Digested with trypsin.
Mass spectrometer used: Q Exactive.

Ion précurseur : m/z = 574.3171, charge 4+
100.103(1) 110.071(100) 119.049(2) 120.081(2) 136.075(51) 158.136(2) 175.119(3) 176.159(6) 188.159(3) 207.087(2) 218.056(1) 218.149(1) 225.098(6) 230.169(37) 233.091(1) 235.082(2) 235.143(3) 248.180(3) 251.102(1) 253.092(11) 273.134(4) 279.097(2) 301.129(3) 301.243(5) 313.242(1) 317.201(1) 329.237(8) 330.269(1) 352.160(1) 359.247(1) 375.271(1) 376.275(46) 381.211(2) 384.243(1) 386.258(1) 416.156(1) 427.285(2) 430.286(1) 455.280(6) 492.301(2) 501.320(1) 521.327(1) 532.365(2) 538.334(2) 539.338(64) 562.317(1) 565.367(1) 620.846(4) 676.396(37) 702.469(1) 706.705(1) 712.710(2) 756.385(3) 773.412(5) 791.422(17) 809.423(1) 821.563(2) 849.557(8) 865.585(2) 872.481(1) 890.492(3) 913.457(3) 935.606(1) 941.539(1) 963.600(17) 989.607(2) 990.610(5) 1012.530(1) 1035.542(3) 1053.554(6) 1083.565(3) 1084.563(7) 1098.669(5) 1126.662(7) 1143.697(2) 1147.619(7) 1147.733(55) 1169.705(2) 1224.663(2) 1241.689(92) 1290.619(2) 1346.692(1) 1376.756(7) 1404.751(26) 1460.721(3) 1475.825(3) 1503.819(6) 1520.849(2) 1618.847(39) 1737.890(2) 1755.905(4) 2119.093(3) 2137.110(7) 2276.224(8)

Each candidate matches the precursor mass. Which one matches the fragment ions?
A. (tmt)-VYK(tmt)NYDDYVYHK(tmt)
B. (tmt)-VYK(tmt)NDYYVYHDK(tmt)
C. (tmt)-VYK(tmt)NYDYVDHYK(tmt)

The answer is (tmt)-VYK(tmt)NYDYVDHYK(tmt), option C. The counts of b and y ions that match are 10 for A, 11 for B and 16 for C.

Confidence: 99%
Marked peaks: imm. H at 110.071 | b6 at 1241.689 | y2 at 539.338 | imm. Y at 136.075 | y1 at 376.275 | b9 at 1618.847 | whole tag at 230.169 | y3 at 676.396 | b7 at 1404.751 | y4 at 791.422 | b4 at 963.600 | int(DH) at 253.092 | b1 at 329.237 | b3 at 849.557 | b5 at 1126.662 | prec 2+ at 1147.619 | a7 at 1376.756 | int(DH-CO) at 225.098 | b8 at 1503.819 | y6 at 1053.554 | a5 at 1098.669 | a1 at 301.243 | y4-H2O at 773.412 | int(HY-CO) at 273.134 | b10 at 1755.905 | y5 at 890.492 | int(HY) at 301.129 | a8 at 1475.825 | y6-H2O at 1035.542 | b2 at 492.301 | b6-NH3 at 1224.663 | int(YD) at 279.097 | b10-H2O at 1737.890 | a3 at 821.563 | a4 at 935.606 | y2-H2O at 521.327 | int(YD-CO) at 251.102 | int(VDH) at 352.160 | int(DHY) at 416.156 | y5-H2O at 872.481 | y1-NH3 at 359.247